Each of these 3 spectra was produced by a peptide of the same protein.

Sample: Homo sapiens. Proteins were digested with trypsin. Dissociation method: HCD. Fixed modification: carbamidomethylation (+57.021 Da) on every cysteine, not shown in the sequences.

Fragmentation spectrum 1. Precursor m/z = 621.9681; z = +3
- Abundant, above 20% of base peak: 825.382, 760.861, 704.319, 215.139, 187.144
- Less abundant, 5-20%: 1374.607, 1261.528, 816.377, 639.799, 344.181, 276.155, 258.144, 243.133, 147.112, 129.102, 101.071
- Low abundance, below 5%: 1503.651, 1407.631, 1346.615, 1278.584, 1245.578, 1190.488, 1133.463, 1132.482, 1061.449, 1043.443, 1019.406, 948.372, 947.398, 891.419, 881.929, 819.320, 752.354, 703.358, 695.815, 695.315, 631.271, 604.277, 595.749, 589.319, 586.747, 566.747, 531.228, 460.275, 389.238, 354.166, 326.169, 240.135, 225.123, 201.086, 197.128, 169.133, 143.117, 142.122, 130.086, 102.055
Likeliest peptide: TLEIEACRGMNEALEK
Confidence in the match: 0.99
Lower-ranked matches: none
Explained peaks: 147.112 -> y1 | 276.155 -> y2 | 389.238 -> y3 | 460.275 -> y4 | 589.319 -> y5 | 703.358 -> y6 | 891.419 -> y8 | 604.277 -> y10²⁺ | 1278.584 -> y11 | 639.799 -> y11²⁺ | 1407.631 -> y12 | 704.319 -> y12²⁺ | 760.861 -> y13²⁺ | 825.382 -> y14²⁺ | 881.929 -> y15²⁺ | 215.139 -> b2 | 344.181 -> b3 | 129.102 -> y1-H2O | 130.086 -> y1-NH3 | 258.144 -> y2-H2O | 695.315 -> y12-H2O²⁺ | 752.354 -> y13-NH3²⁺ | 197.128 -> b2-H2O | 326.169 -> b3-H2O | 187.144 -> a2 | 201.086 -> EA internal | 225.123 -> LE-H2O internal | 243.133 -> LE internal | 102.055 -> immonium E | 695.815 -> y12-H2O²⁺+i

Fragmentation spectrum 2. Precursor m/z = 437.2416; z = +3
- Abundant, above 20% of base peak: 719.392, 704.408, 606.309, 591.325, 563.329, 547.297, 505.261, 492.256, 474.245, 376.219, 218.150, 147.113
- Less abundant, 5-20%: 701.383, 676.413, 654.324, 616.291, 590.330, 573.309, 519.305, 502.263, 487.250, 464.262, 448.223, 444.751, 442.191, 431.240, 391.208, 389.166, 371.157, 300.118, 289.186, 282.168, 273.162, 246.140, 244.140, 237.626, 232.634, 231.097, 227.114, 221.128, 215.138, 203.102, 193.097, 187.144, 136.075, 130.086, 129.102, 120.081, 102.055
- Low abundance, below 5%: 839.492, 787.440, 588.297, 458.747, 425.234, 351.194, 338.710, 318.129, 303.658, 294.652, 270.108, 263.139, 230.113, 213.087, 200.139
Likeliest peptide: SRFTVLTESAAK
Confidence in the match: 0.99
Lower-ranked matches: none
Explained peaks: 147.113 -> y1 | 218.150 -> y2 | 289.186 -> y3 | 376.219 -> y4 | 505.261 -> y5 | 606.309 -> y6 | 303.658 -> y6²⁺ | 719.392 -> y7 | 244.140 -> b2 | 391.208 -> b3 | 492.256 -> b4 | 591.325 -> b5 | 704.408 -> b6 | 129.102 -> y1-H2O | 130.086 -> y1-NH3 | 200.139 -> y2-H2O | 487.250 -> y5-H2O | 588.297 -> y6-H2O | 294.652 -> y6-H2O²⁺ | 701.383 -> y7-H2O | 351.194 -> y7-H2O²⁺ | 227.114 -> b2-NH3 | 474.245 -> b4-H2O | 237.626 -> b4-H2O²⁺ | 573.309 -> b5-H2O | 787.440 -> b7-H2O | 458.747 -> b8-H2O²⁺ | 502.263 -> b9-H2O²⁺ | 464.262 -> a4 | 563.329 -> a5 | 676.413 -> a6 | 431.240 -> precursor-H2O³⁺ | 187.144 -> LT-CO internal | 203.102 -> TE-CO internal | 213.087 -> TE-H2O internal | 215.138 -> LT internal | 230.113 -> SAA internal | 231.097 -> TE internal | 300.118 -> TES-H2O internal | 318.129 -> TES internal | 389.166 -> TESA internal | 102.055 -> immonium E | 120.081 -> immonium F

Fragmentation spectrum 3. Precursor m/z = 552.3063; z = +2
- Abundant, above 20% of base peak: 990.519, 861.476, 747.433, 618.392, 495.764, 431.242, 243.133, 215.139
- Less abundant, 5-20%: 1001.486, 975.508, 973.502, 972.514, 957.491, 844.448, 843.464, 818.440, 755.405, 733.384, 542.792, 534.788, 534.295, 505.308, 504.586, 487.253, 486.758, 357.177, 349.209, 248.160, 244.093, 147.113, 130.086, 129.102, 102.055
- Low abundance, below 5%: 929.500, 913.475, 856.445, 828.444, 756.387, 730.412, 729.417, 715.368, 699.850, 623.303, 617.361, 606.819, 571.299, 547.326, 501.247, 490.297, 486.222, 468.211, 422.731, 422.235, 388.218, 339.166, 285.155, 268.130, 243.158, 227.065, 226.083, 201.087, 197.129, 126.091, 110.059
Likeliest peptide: LENELRTTK
Confidence in the match: 0.99
Lower-ranked matches: none
Explained peaks: 147.113 -> y1 | 248.160 -> y2 | 349.209 -> y3 | 505.308 -> y4 | 618.392 -> y5 | 747.433 -> y6 | 861.476 -> y7 | 431.242 -> y7²⁺ | 990.519 -> y8 | 495.764 -> y8²⁺ | 243.133 -> b2 | 357.177 -> b3 | 486.222 -> b4 | 755.405 -> b6 | 856.445 -> b7 | 957.491 -> b8 | 129.102 -> y1-H2O | 130.086 -> y1-NH3 | 729.417 -> y6-H2O | 730.412 -> y6-NH3 | 843.464 -> y7-H2O | 844.448 -> y7-NH3 | 422.235 -> y7-H2O²⁺ | 422.731 -> y7-NH3²⁺ | 972.514 -> y8-H2O | 973.502 -> y8-NH3 | 486.758 -> y8-H2O²⁺ | 487.253 -> y8-NH3²⁺ | 339.166 -> b3-H2O | 468.211 -> b4-H2O | 215.139 -> a2 | 929.500 -> a8 | 226.083 -> EN-H2O internal | 244.093 -> EN internal | 102.055 -> immonium E

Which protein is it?
Neurofilament light polypeptide (NEFL, P07196).

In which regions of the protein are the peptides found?
SRFTVLTESAAK (282-293), TLEIEACRGMNEALEK (316-331), LENELRTTK (354-362).

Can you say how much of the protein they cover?
7% (37 of 543 residues).